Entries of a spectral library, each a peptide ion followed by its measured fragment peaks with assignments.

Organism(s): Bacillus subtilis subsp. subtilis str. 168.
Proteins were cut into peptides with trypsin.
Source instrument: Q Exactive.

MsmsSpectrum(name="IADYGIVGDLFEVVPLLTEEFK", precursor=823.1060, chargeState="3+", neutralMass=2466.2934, x=[976.535, 120.081, 1075.604, 766.399, 183.149, 633.325, 211.144, 1293.648, 1017.529, 653.313, 277.119, 904.446, 732.392, 300.155, 661.319, 294.181, 520.239, 683.360, 102.055, 879.486, 324.228, 1174.670, 619.311, 157.134, 185.129, 129.103, 552.265, 147.113, 760.389, 562.255, 229.119, 423.223, 554.317, 334.176, 1180.561, 405.214, 958.514, 1164.582, 435.225, 372.225, 492.246, 605.323, 272.125, 1134.535, 1303.720, 831.429, 376.188, 201.123, 1304.698, 286.140, 407.266, 449.205, 407.157, 1165.601, 336.120, 360.139, 136.077, 261.160, 1392.676, 251.105, 213.159, 830.431, 171.149, 390.202], ab=[100, 20, 12, 10, 10, 9, 9, 9, 8, 8, 7, 7, 7, 6, 6, 6, 5, 5, 5, 4, 4, 3, 3, 3, 3, 3, 3, 3, 3, 3, 2, 2, 2, 2, 2, 2, 2, 2, 2, 2, 2, 2, 2, 2, 2, 2, 2, 1, 1, 1, 1, 1, 1, 1, 1, 1, 1, 1, 1, 1, 1, 1, 1, 1], annotation=["y8", "imm(F)", "y9", "y6", "internal PL-CO", "b6", "internal PL", "b12", "b10", "y5", "internal FE", "b9", "b7", "b3", "", "y2", "b5", "internal PLLTEE", "imm(E)", "y7", "internal PLL", "y10", "", "a2", "b2", "y1-H2O", "y4", "y1", "", "", "internal DL", "y3", "internal PLLTE", "internal YGI", "", "y3-H2O", "y8-H2O", "b11", "", "", "a5", "", "internal VGD", "", "y11", "y14-NH3++", "internal DLF", "internal DL-CO", "", "internal GDL", "", "internal DYGI", "internal ADYG", "", "internal DYG", "internal TEE", "imm(Y)", "internal LF", "", "", "internal IV", "", "", "internal LFE"])
How sure: 99%

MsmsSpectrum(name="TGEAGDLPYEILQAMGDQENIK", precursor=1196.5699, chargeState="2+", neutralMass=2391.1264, x=[1748.860, 1246.605, 1005.467, 1750.847, 803.390, 531.206, 513.195, 934.436, 644.288, 626.278, 1116.507, 390.166, 503.251, 288.119, 1488.728, 631.344, 599.266, 616.302, 495.182, 159.076, 1133.534, 374.240, 1360.692, 244.094, 359.157, 1134.523, 485.198, 201.088, 147.114, 211.666, 258.109, 1033.453, 261.123, 1098.455, 1732.820, 355.126, 1359.672, 412.146, 357.177, 1146.520, 187.072, 617.326, 430.159, 1119.525, 260.197, 1361.671, 1652.786, 398.169, 373.137, 102.056, 440.217, 744.393, 356.182, 1490.718, 233.129, 608.268, 215.139, 1603.760, 130.086, 1862.940, 129.102, 815.443, 475.258, 341.148], ab=[100, 63, 57, 57, 44, 43, 42, 40, 39, 30, 30, 25, 23, 20, 18, 18, 15, 14, 14, 13, 12, 12, 12, 12, 10, 9, 9, 8, 8, 8, 7, 7, 7, 7, 7, 7, 7, 6, 6, 6, 6, 6, 5, 5, 5, 5, 5, 5, 5, 4, 4, 4, 4, 4, 4, 4, 4, 4, 3, 3, 3, 3, 3, 3], annotation=["y15", "y11", "y9", "", "y7", "b6", "b6-H2O", "y8", "b7", "b7-H2O", "y10-NH3", "internal PYE", "internal LPYE", "b3", "y13", "y5", "", "", "", "b2", "y10", "y3", "", "internal DQ", "b4", "", "", "internal EA", "y1", "", "internal QE", "b10", "internal PY", "", "", "internal DQE-H2O", "y12", "", "internal ENI", "b11", "internal GE", "", "internal GDQE", "", "y2", "", "", "b5-H2O", "internal DQE", "imm(E)", "", "internal PYEILQ", "", "", "internal PY-CO", "", "", "", "y1-NH3", "", "y1-H2O", "", "", "b4-H2O"])
How sure: 99%